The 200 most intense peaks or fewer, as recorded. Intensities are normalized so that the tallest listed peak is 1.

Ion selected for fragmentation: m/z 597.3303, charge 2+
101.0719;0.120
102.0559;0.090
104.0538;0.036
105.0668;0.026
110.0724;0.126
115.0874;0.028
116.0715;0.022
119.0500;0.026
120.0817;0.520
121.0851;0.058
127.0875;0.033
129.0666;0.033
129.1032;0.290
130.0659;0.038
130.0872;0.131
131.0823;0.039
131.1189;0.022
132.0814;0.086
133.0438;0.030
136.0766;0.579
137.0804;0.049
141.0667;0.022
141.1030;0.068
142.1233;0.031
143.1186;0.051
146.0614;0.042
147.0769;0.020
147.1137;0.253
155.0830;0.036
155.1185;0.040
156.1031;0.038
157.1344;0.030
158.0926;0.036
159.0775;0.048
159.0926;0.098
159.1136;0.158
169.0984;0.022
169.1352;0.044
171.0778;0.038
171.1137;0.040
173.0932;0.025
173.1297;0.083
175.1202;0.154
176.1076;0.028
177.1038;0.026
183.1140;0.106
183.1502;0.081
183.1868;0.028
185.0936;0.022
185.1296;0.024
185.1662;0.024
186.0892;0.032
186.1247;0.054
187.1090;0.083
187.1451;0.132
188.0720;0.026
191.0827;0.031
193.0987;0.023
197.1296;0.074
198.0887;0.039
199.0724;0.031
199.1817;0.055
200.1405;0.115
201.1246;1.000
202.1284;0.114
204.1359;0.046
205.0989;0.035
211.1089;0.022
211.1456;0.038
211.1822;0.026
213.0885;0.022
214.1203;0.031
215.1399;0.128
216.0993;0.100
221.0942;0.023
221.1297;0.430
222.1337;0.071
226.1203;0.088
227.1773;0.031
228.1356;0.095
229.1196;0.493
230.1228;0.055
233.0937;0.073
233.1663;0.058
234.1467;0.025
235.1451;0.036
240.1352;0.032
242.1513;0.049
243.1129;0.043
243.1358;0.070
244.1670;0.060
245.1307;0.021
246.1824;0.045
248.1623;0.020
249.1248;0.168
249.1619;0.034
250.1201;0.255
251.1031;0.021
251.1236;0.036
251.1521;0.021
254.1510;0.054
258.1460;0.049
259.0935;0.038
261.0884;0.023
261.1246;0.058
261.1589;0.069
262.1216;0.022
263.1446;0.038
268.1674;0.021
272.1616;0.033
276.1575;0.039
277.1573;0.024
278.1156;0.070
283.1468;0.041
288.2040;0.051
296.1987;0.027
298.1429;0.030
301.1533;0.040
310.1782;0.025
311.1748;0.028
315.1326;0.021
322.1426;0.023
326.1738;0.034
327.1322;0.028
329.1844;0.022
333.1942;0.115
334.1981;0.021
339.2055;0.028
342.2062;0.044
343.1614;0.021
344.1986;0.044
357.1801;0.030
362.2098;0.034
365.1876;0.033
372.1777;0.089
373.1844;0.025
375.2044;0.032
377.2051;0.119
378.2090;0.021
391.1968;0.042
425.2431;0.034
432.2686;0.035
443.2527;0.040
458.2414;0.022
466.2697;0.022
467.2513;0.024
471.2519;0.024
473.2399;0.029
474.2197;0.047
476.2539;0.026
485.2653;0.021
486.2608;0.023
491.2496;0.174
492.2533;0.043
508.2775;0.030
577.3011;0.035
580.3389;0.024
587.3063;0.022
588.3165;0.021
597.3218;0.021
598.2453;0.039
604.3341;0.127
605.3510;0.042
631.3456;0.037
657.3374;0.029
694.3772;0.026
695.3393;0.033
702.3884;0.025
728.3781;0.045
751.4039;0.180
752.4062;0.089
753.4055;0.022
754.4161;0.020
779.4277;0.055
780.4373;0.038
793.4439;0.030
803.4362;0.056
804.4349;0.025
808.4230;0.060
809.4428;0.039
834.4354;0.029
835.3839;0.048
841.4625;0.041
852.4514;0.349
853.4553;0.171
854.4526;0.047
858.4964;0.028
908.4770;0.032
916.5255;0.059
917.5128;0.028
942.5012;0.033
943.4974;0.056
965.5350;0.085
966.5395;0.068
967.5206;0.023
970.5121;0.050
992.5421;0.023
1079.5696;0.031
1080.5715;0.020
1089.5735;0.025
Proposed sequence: DLITFINTEK
Confidence: confident, 99%
Modified residues: none
Precursor error: +10.1 ppm
Backbone bonds with an ion: 8 of 9
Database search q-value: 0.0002
Source protein: V-type proton ATPase subunit H (VMA13, A0A1D8PSX0)
Protein's organism: Candida albicans
Neutral mass: 1192.646 Da
Order taken from the database: D1-L2
Fragment matches: 102.0559 -> imm(E), 120.0817 -> imm(F), 121.0851 -> imm(F) iso1, 129.1032 -> y1-H2O, 130.0872 -> y1-NH3, 147.1137 -> y1, 201.1246 -> a2, 202.1284 -> a2 iso1, 211.1089 -> b2-H2O, 229.1196 -> b2, 230.1228 -> b2 iso1, 258.1460 -> y2-H2O, 276.1575 -> y2, 311.1748 -> int INT-H2O, 329.1844 -> int INT, 342.2062 -> b3, 344.1986 -> int ITF-H2O, 362.2098 -> int ITF, 375.2044 -> int FIN, 377.2051 -> y3, 378.2090 -> y3 iso1, 425.2431 -> b4-H2O, 443.2527 -> b4, 473.2399 -> y4-H2O, 474.2197 -> y4-NH3, 476.2539 -> int TFIN, 491.2496 -> y4, 492.2533 -> y4 iso1, 587.3063 -> y5-NH3, 604.3341 -> y5, 751.4039 -> y6, 752.4062 -> y6 iso1, 753.4055 -> y6 iso2, 834.4354 -> y7-H2O, 852.4514 -> y7, 853.4553 -> y7 iso1, 854.4526 -> y7 iso2, 965.5350 -> y8, 966.5395 -> y8 iso1

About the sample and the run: Organism of origin: Candida albicans. Sample details: material: isolated mitochondria; extract: FASP trypsin digest. Enzyme used for proteolysis: trypsin. The fragmentation method was HCD, and the measurements were made on LTQ Orbitrap Elite.